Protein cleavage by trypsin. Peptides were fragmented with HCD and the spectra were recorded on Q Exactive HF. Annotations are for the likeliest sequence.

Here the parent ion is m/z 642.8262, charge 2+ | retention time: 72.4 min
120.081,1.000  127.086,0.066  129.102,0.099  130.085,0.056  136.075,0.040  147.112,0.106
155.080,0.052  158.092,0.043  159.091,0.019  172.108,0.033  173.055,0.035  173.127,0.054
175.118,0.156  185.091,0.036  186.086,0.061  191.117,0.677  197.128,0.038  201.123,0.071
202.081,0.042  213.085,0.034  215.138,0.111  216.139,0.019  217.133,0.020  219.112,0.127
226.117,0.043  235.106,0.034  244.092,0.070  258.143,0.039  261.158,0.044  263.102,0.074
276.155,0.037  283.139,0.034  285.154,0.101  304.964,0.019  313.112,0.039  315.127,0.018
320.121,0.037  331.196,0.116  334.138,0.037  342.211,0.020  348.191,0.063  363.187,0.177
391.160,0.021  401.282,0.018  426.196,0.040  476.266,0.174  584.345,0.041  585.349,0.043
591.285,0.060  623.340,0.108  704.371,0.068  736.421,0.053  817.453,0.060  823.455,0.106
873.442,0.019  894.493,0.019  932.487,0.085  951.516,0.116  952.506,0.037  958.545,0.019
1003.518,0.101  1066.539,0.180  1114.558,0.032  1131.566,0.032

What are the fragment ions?
120.08 (imm F), 129.10 (y1-H2O), 130.09 (y1-NH3), 147.11 (y1), 173.06 (internal-DG), 173.13 (internal-SL-CO), 191.12 (a2), 201.12 (internal-SL), 219.11 (b2), 235.11 (internal-FD-CO), 244.09 (internal-DGA), 258.14 (y2-H2O), 261.16 (internal-LF), 263.10 (internal-FD), 276.16 (y2), 320.12 (internal-FDG), 334.14 (b3), 348.19 (internal-SLF), 363.19 (y3), 391.16 (b4), 476.27 (y4), 623.34 (y5), 736.42 (y6), 823.46 (y7), 894.49 (y8), 951.52 (y9), 1066.54 (y10)

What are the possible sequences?
AFDGASLFLSEK
Certainty: 0.99
Lower-ranked matches: none in contention

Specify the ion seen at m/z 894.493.
m/z 894.493 is assigned as y8, that is, the last 8 residues (ASLFLSEK), charge 1+.